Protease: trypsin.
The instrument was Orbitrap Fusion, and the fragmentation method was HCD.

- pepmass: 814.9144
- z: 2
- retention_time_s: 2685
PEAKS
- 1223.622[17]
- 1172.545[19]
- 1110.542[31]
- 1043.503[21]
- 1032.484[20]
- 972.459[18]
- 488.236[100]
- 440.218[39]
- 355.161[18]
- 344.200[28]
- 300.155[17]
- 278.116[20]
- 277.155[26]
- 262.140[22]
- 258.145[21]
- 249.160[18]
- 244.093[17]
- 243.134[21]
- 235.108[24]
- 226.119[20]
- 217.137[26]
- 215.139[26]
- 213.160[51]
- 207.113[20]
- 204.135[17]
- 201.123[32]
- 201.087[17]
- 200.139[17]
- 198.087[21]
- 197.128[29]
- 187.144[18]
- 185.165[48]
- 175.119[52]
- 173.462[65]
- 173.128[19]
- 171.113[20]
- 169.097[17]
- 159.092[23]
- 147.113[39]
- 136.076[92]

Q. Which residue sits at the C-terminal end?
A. Lysine, K.

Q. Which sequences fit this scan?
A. VIMIEAGANEIPEDK
Confidence in the match: confident, 99%

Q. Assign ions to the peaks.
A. 147.11 [y1]; 262.14 [y2]; 488.24 [y4]; 972.46 [y9]; 1043.50 [y10]; 1172.55 [y11]; 213.16 [b2]; 344.20 [b3]; 185.17 [a2]

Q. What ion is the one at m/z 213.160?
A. m/z 213.160 is labelled b2, which refers to the first 2 residues (VI), charge 1+.